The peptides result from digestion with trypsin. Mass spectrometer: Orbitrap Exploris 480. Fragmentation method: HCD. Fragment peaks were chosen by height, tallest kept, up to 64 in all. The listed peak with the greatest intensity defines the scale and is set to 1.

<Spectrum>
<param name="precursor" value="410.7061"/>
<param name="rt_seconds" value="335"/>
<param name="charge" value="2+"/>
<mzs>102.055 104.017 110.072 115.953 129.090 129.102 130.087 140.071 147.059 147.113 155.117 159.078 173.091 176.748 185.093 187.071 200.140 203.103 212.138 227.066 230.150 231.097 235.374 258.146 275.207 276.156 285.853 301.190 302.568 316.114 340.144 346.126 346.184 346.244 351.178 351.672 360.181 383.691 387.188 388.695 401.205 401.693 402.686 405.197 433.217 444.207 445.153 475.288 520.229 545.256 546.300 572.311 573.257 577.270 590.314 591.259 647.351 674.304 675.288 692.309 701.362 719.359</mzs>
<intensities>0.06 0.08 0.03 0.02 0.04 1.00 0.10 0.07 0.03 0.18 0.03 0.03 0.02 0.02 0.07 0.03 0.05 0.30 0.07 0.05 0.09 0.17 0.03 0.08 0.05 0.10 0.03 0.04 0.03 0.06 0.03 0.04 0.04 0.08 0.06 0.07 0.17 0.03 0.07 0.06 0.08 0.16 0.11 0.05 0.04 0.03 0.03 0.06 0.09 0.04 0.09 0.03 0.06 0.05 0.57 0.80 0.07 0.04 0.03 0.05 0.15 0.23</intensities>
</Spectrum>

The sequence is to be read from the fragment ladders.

For precursor m/z 410.7061 and charge 2+: neutral mass 819.398 Da.

For the y series, read from the C-terminus and start from water plus a proton (19.018):
y1 147.113: +128.095 = K
y2 275.207: +128.094 = K
y3 346.244: +71.037 = A
y4 475.288: +129.044 = E
y5 590.314: +115.026 = D
y6 719.359: +129.045 = E
What is left from the last y ion to MH+: 101.05 = T

Start at 1.007 (a proton) and follow the b series from the N-terminus:
b2 231.097: +230.090 = possibly E + T, or M + V
b3 346.126: +115.029 = D
b ion 674.304: +328.178 = a stretch that the mass alone does not identify
Step from the final b ion to the whole peptide (MH+ - H2O): 128.09 = K

Peptide match TEDEAKK; calc. mass 819.397 Da.

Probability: 99%
Labelled peaks:
* 147.113 = y1
* 275.207 = y2
* 346.244 = y3
* 475.288 = y4
* 590.314 = y5
* 719.359 = y6
* 360.181 = y6²⁺
* 231.097 = b2
* 346.126 = b3
* 674.304 = b6
* 129.102 = y1-H2O
* 130.087 = y1-NH3
* 572.311 = y5-H2O
* 351.178 = y6-H2O²⁺
* 351.672 = y6-NH3²⁺
* 203.103 = a2
* 316.114 = int DEA
* 444.207 = int DEAK
* 445.153 = int EDEA
* 102.055 = imm(E)